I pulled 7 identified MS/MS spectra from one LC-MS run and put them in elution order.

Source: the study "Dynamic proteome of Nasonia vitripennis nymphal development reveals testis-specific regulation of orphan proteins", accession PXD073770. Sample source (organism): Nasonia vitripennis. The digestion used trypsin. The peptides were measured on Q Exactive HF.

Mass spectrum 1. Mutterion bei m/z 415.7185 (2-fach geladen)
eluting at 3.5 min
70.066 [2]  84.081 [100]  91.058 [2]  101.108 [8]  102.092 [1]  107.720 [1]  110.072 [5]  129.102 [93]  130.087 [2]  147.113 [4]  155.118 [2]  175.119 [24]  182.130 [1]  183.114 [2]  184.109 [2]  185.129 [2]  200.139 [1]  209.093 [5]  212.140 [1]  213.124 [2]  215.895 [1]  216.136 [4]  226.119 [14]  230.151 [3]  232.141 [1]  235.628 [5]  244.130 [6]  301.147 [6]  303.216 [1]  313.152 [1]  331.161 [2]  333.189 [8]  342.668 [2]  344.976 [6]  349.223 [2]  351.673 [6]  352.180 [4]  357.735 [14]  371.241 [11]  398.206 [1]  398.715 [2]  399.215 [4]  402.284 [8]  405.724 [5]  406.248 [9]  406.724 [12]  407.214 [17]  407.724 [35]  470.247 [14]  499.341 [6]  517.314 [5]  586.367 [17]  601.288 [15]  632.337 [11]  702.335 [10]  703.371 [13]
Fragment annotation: y1+ +R at 175.119, y2+ +G at 232.141, y3+ +T at 333.189, y4+ +H at 470.247, y4++ at 235.628, y5+ +M at 601.288, y5++ at 301.147, y6+ +T at 702.335, y6++ at 351.673, b2+ +KT at 230.151, y6-H2O++ at 342.668, b2-H2O+ at 212.140, b2-NH3+ at 213.124, a1+ at 101.108, immonium K-NH3 at 84.081, immonium H at 110.072
Hits: {"KTMHTGR": "99%"}
Explained intensity: 39%
Species: Nasonia vitripennis
Observed mass: 829.422 Da

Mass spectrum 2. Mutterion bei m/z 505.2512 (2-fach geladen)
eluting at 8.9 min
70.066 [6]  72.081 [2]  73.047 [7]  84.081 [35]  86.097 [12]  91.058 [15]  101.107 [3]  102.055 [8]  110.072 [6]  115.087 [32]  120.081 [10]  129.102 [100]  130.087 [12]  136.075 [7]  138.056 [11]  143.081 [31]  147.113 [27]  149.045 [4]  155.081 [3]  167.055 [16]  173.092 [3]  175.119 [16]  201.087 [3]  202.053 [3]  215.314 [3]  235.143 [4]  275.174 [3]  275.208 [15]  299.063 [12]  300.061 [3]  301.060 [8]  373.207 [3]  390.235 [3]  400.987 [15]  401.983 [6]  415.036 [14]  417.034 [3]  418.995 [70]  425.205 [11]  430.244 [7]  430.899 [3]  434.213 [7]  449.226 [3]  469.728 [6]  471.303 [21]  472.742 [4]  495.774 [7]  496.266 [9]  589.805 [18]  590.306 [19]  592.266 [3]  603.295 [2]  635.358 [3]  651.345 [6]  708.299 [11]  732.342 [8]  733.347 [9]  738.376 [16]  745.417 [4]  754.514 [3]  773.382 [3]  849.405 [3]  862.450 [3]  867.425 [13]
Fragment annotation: y1+ +K at 147.113, y2+ +K at 275.208, y3+ +D at 390.235, y5+ +FN at 651.345, y6+ +S at 738.376, y7+ +E at 867.425, y7++ at 434.213, y8++ +A at 469.728, b2+ +AA at 143.081, y1-H2O+ at 129.102, y1-NH3+ at 130.087, y3-NH3+ at 373.207, y7-H2O+ at 849.405, y7-H2O++ at 425.205, a2+ at 115.087, immonium K-NH3 at 84.081, immonium K at 101.107, immonium E at 102.055, immonium F at 120.081
Hits: {"AAESFNDKK": "99%"}
Explained intensity: 47%
Species: Nasonia vitripennis
Observed mass: 1008.488 Da

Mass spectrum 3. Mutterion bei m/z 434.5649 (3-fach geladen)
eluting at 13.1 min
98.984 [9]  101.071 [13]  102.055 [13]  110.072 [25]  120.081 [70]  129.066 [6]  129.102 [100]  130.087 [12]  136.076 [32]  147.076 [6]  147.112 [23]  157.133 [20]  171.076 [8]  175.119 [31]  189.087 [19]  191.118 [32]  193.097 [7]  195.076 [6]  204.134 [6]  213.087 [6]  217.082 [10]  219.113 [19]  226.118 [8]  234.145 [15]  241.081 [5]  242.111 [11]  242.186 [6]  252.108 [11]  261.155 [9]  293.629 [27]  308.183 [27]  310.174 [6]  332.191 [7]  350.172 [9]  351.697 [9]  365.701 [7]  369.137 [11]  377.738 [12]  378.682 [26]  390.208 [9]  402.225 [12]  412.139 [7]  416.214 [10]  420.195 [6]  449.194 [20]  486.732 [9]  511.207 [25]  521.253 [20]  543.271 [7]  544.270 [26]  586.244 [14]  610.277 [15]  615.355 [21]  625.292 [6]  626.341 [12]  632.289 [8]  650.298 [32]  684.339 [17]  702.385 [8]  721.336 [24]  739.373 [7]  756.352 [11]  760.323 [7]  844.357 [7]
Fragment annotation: y1+ +R at 175.119, y5+ at 615.355, y5++ at 308.183, y6+ +S at 702.385, y6++ at 351.697, y7++ +T at 402.225, b2-NH3+ at 241.081, b3-NH3+ at 369.137, a1+ at 101.071, immonium E at 102.055
Hits: {"QEQITSPNTKR": "90%"}
Explained intensity: 15%
Observed mass: 1300.673 Da

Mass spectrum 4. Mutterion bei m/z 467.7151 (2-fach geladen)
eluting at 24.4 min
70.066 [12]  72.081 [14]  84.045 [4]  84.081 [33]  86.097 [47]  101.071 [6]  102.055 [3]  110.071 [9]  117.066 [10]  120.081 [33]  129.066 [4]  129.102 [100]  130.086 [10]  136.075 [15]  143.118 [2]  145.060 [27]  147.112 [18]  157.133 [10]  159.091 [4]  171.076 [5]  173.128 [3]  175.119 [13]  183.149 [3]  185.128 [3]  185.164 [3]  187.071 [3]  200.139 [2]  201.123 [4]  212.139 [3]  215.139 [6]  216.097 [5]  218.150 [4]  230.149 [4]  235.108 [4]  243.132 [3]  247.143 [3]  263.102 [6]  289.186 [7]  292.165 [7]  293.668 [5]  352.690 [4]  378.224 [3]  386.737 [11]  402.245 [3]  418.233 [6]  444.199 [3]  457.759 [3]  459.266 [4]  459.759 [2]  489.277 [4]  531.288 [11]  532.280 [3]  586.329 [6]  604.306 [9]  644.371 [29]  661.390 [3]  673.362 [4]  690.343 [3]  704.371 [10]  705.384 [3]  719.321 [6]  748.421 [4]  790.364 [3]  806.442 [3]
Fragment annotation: y1+ +K at 147.112, y2+ +A at 218.150, y3+ +A at 289.186, y4+ +E at 418.233, y5+ +W at 604.306, y7+ +AD at 790.364, b2+ +SG at 145.060, b3+ +A at 216.097, y1-H2O+ at 129.102, y1-NH3+ at 130.086, y2-H2O+ at 200.139, y2-NH3+ at 201.123, a2+ at 117.066, immonium E-H2O at 84.045, immonium K-NH3 at 84.081, immonium E at 102.055, immonium W at 159.091
Hits: {"SGADWEAAK": "99%"}
Explained intensity: 42%
Species: Nasonia vitripennis
Observed mass: 933.416 Da

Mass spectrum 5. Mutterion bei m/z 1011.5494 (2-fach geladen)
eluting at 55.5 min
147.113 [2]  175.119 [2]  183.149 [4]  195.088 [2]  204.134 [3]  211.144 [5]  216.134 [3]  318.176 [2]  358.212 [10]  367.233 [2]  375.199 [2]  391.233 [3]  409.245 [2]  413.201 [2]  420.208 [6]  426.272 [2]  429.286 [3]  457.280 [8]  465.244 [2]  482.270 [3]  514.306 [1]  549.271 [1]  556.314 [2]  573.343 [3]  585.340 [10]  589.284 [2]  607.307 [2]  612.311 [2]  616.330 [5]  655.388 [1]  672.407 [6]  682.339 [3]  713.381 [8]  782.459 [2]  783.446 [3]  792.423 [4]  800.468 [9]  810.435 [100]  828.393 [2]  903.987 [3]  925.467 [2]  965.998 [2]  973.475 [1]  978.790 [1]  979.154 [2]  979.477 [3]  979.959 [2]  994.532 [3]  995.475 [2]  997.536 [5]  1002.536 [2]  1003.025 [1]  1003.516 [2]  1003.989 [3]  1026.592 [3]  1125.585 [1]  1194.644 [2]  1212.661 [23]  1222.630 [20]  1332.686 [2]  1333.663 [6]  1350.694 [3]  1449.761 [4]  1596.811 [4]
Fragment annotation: y1+ +K at 147.113, y2+ +G at 204.134, y4+ +SE at 420.208, y6+ +PV at 616.330, y7+ +P at 713.381, y8+ +P at 810.435, y9+ +D at 925.467, y11+ +LS at 1125.585, y12+ +P at 1222.630, y13+ +Q at 1350.694, y14+ +V at 1449.761, y15+ +F at 1596.811, y17++ +PI at 903.987, b2+ +SK at 216.134, b4+ +PI at 426.272, b5+ +F at 573.343, b6+ +V at 672.407, b7+ +Q at 800.468, b11+ at 1212.661, y8-H2O+ at 792.423, y10-NH3+ at 995.475, y13-H2O+ at 1332.686, y13-NH3+ at 1333.663, b4-NH3+ at 409.245, b5-NH3+ at 556.314, b6-NH3+ at 655.388, b7-H2O+ at 782.459, b7-NH3+ at 783.446, b11-H2O+ at 1194.644, precursor-H2O++ at 1002.536, precursor-NH3++ at 1003.025, int PI-CO at 183.149, int PI at 211.144, int PIF at 358.212, int FVQ at 375.199, int PPPV at 391.233, int PLSD at 413.201, int PIFV at 457.280, int PIFVQ at 585.340, int PLSDPP at 607.307
Hits: {"SKPIFVQPLSDPPPVSEGK": "99%"}
Explained intensity: 83%
Observed mass: 2021.084 Da

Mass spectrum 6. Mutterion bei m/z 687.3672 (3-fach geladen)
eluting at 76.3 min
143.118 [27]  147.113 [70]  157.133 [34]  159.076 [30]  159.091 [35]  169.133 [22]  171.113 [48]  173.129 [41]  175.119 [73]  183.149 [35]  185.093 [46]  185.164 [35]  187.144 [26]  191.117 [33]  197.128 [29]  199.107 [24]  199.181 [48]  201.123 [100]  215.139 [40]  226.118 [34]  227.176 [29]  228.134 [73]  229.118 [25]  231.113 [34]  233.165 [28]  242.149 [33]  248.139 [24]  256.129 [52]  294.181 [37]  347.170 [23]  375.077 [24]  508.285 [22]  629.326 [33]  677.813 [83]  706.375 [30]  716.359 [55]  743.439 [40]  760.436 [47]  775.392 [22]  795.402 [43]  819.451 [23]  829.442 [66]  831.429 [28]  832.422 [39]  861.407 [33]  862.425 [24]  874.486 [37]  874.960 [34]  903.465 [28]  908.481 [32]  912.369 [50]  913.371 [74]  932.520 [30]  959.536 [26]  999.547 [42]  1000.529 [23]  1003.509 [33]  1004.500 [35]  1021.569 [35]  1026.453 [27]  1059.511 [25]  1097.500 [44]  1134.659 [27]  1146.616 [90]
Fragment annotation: y1+ +R at 175.119, y6+ at 760.436, y7+ +N at 874.486, y15++ at 874.960, b2+ +TP at 199.107, b3-H2O+ at 294.181, a2+ at 171.113
Hits: {"TPITSC[Carbamidomethyl]PTISKNPLDLFR": "90%"}
Explained intensity: 12%
Observed mass: 2059.080 Da

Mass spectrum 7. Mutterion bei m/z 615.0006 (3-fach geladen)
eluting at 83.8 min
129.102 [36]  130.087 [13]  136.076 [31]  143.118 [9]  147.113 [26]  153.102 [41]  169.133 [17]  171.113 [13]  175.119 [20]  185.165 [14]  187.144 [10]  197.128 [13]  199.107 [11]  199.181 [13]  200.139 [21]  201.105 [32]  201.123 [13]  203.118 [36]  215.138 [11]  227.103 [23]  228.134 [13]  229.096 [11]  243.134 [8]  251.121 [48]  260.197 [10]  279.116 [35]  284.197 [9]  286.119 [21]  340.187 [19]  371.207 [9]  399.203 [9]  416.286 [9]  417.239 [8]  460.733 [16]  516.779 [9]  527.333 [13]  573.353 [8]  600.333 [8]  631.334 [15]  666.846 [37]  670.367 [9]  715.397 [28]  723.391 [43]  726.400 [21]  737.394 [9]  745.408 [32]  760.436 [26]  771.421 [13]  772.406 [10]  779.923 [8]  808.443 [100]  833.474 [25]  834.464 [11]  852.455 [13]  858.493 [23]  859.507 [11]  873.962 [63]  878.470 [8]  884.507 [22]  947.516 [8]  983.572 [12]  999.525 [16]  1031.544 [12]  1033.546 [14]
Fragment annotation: y1+ +K at 147.113, y2+ +I at 260.197, y4+ +VG at 416.286, y7+ +PSD at 715.397, y8+ +H at 852.455, y9+ +F at 999.525, y13++ at 726.400, b2+ +FM at 279.116, y1-H2O+ at 129.102, y1-NH3+ at 130.087, y6-H2O+ at 600.333, a2+ at 251.121
Hits: {"FMIPEILFHPSDVGIK": "99%"}
Explained intensity: 21%
Species: Nasonia vitripennis
Observed mass: 1841.980 Da